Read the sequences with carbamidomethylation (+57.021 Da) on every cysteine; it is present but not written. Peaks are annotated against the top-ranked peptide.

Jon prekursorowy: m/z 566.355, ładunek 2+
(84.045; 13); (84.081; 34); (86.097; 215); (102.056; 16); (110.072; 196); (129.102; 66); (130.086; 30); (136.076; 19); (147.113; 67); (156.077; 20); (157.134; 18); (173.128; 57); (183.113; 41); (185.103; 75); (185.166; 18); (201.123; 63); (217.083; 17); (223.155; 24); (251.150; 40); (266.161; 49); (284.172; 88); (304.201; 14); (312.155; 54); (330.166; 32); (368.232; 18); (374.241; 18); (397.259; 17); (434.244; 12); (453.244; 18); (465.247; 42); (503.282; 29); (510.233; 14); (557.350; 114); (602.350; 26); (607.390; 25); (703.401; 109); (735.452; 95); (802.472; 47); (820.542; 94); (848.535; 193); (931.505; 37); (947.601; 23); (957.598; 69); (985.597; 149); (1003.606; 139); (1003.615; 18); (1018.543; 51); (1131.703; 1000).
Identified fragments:
147.11: y1
284.17: y2
397.26: y3
947.60: y8
185.10: b1
607.39: b5
304.20: b5^2+
735.45: b6
368.23: b6^2+
848.54: b7
985.60: b8
129.10: y1-H2O
130.09: y1-NH3
266.16: y2-H2O
820.54: a7
957.60: a8
557.35: p-H2O^2+
1131.70: p
84.05: immonium Q-NH3
84.08: immonium K-NH3
86.10: immonium L/I
110.07: immonium H
Peptide: (+27.99)-RPLVLQLHK
Chance of being right: 0.80
Alternative assignments: n/a

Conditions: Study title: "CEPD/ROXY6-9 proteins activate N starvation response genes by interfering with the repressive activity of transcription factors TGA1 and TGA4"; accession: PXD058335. The biological material was derived from Arabidopsis thaliana. The sample: strain: Col-0; material: root; treatment: biotin 150 µM, 1 h; extract: streptavidin pull-down of biotinylated proteins. Proteolysis was carried out with trypsin. The spectra were recorded on Q Exactive HF. The software merged each recognised isotope cluster into one peak at charge 1.